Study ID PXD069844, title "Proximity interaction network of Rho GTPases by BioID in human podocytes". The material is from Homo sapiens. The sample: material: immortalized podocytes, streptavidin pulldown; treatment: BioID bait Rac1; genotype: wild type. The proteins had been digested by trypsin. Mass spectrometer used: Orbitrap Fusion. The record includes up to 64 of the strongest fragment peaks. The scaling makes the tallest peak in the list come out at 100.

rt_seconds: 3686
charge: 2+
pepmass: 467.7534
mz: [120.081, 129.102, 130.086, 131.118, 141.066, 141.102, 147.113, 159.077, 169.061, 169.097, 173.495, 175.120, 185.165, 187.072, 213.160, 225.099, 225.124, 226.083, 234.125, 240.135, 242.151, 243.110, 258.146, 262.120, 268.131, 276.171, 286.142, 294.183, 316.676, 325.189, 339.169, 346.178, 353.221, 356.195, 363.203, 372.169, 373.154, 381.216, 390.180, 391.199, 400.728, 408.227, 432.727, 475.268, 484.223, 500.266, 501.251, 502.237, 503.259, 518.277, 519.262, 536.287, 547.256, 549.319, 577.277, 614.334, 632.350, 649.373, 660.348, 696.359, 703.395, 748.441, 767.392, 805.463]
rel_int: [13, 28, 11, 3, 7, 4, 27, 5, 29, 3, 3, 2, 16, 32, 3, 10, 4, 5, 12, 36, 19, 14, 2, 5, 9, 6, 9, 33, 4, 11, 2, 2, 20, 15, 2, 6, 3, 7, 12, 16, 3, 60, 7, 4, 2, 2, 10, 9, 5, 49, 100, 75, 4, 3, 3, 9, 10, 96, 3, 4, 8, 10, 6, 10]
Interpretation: EGVIQNFK
Assignment confidence: 99%
Mass error: +0.3 ppm; Explained intensity: 79%; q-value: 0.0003
Ion assignments:
| m/z | ion |
|---|---|
| 519.262 | y4-NH3 |
| 649.373 | y5 |
| 536.287 | y4 |
| 408.227 | y3 |
| 518.277 | y4-H2O |
| 294.183 | y2 |
| 187.072 | b2 |
| 169.061 | b2-H2O |
| 129.102 | y1-H2O |
| 147.113 | y1 |
| 242.151 | int. IQ |
| 185.165 | int. VI-CO |
| 391.199 | y3-NH3 |
| 356.195 | int. IQN |
| 243.110 | int. QN |
| 120.081 | imm F |
| 390.180 | int. QNF |
| 234.125 | int. NF-CO |
| 130.086 | y1-NH3 |
| 325.189 | y5++ |
| 632.350 | y5-NH3 |
| 805.463 | y7 |
| 748.441 | y6 |
| 268.131 | b3-H2O |
| 286.142 | b3 |
| 381.216 | b4-H2O |
| 276.171 | y2-H2O |
| 262.120 | int. NF |
| 159.077 | a2 |
| 316.676 | y5-NH3++ |
| 213.160 | int. VI |
| 258.146 | a3 |